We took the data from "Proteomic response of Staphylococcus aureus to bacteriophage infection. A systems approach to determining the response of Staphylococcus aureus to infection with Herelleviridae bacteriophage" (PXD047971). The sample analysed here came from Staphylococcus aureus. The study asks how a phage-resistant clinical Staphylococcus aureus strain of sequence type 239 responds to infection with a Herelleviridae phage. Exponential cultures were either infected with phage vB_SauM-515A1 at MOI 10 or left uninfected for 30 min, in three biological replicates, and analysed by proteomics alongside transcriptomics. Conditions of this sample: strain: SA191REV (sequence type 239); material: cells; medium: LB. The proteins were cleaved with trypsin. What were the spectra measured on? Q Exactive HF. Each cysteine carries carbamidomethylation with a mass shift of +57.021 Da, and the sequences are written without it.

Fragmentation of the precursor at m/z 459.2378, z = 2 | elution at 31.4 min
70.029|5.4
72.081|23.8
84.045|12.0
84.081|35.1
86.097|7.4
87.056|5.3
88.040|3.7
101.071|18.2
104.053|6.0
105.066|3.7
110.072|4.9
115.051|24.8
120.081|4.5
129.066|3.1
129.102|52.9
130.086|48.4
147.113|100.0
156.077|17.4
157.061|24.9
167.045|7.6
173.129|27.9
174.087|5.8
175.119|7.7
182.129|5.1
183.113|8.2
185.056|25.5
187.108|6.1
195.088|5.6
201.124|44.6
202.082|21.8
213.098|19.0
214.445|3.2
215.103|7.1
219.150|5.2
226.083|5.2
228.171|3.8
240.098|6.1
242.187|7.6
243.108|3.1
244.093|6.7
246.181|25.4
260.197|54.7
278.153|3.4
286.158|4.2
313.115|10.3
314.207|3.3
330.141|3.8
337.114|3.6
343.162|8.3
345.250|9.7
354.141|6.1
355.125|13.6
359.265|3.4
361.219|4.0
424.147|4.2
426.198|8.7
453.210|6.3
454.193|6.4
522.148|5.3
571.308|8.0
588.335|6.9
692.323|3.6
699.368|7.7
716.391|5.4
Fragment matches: 72.081 [Imm-V], 84.045 [Imm-Q-17], 84.081 [Imm-K-17], 87.056 [Imm-N], 88.040 [Imm-D], 101.071 [Imm-Q], 129.102 [y1-18], 130.086 [y1-17], 147.113 [y1], 174.087 [a2], 185.056 [b2-17], 202.082 [b2], 228.171 [y2-18], 246.181 [y2], 286.158 [y5-17^2+], 313.115 [b3-17], 330.141 [b3], 343.162 [internal-QDV], 345.250 [y3], 571.308 [y5-17], 588.335 [y5], 699.368 [y6-17], 716.391 [y6]
What it could be:
1) SNQQDVVK 98%
Formula: C37H64N12O15 | Monoisotopic mass: 916.4614 Da | Precursor error: -0.4 ppm | Bonds covered: 5 of 7 | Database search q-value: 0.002 | Neutral mass: 916.461 Da